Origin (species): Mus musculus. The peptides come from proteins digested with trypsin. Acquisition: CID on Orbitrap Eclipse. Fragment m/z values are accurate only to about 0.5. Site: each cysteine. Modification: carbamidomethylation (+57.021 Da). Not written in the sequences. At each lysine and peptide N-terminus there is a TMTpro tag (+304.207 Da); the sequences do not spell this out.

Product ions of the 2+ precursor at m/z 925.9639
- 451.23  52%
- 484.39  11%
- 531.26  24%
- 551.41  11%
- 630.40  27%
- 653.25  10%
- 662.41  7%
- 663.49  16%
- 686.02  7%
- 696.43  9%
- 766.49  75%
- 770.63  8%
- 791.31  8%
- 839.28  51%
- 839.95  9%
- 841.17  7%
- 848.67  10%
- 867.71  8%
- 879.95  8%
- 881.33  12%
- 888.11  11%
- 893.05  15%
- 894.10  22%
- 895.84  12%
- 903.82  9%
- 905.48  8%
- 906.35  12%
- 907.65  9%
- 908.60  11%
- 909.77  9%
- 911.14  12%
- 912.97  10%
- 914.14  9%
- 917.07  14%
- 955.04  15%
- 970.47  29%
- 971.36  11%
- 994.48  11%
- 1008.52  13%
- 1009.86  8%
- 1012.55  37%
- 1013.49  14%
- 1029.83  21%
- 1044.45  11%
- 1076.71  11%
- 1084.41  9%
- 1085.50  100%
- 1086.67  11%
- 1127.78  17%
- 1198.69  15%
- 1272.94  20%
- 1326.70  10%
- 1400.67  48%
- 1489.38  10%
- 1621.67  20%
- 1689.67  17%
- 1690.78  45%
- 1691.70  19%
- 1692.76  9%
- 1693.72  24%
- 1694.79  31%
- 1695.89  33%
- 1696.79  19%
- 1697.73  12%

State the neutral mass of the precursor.
1849.913 Da, calculated as (m/z − 1.00728) × 2.

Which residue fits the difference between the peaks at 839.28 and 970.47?
The two peaks differ by 131.19; this matches methionine (M), residue mass 131.04.

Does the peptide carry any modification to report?
None to report.

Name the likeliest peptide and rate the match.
{"GYQADMDWEK": "almost certain"}

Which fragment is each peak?
* 451.23 = y1
* 653.25 = b3
* 696.43 = a4
* 766.49 = y3
* 839.28 = b5
* 917.07 = precursor-H2O^2+
* 970.47 = b6
* 971.36 = b6 13C
* 1012.55 = y5
* 1013.49 = y5 13C
* 1085.50 = b7
* 1086.67 = b7 13C
* 1198.69 = y7
* 1326.70 = y8
* 1400.67 = b9